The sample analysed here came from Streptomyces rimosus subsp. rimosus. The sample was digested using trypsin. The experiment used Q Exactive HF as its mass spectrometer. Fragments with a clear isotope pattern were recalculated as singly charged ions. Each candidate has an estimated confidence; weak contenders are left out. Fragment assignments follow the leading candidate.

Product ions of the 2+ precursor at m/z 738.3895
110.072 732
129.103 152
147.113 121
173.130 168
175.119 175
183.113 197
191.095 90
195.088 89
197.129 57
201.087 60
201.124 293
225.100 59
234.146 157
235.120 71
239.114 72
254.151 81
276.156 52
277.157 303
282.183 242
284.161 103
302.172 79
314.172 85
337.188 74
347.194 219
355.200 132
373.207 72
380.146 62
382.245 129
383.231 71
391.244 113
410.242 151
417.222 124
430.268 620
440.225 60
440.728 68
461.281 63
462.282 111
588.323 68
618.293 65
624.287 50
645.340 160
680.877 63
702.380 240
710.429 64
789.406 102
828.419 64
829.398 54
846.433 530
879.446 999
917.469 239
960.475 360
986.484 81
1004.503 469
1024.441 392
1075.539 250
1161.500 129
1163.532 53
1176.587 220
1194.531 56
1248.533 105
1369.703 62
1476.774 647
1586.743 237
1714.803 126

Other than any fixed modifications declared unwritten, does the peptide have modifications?
No, none.

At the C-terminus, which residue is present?
Lysine, written K.

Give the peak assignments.
147.113 is y1 +K, 234.146 is y2 +S, 430.268 is y4 +PV, 702.380 is y8, 789.406 is y9 +S, 846.433 is y10 +G, 917.469 is y11 +A, 1004.503 is y12 +S, 1075.539 is y13 +A, 1176.587 is y14 +T, 201.124 is b2 +VT, 129.103 is y1-H2O, 828.419 is y10-H2O, 986.484 is y12-H2O, 183.113 is b2-H2O, 282.183 is b3-H2O, 383.231 is b4-H2O, 173.130 is a2, 284.161 is PVS internal, 302.172 is TVT internal, 355.200 is GTPV internal, 373.207 is TVTA internal

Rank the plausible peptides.
VTVTASAGSGGGTPVSK, probability 99%